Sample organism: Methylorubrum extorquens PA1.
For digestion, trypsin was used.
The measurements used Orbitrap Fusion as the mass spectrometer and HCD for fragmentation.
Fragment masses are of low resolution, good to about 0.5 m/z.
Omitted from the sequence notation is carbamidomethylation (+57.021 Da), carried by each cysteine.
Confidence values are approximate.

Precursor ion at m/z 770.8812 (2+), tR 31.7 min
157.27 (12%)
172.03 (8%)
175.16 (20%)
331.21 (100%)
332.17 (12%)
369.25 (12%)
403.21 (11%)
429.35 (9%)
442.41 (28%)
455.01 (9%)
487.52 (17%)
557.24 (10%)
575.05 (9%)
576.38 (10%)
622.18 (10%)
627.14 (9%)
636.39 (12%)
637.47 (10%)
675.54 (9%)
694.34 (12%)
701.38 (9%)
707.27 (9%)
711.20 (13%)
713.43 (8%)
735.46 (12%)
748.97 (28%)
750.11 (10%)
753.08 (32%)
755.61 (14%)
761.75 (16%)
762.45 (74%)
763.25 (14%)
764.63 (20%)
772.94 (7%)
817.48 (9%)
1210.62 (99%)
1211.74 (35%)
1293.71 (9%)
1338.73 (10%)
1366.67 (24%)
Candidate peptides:
1) RFCSALATTSDGVR, 0.90
Modified residues: only the fixed ones | Elemental formula: C63H105N21O22S | Theoretical neutral mass: 1539.7464 Da | Precursor error: +1.0 ppm | Explained intensity: 42% | Bond coverage: 3 of 13 | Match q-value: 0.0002 | Observed mass: 1539.748 Da | Order not shown by the fragments: R1-A5, L6-D11, G12-V13
Fragment ions:
* 175.16 = y1
* 331.21 = y3
* 622.18 = b5
* 735.46 = b6 or y7
* 761.75 = p-H2O²⁺
* 1210.62 = b11
* 1211.74 = b11 iso1
* 1338.73 = a13
* 1366.67 = b13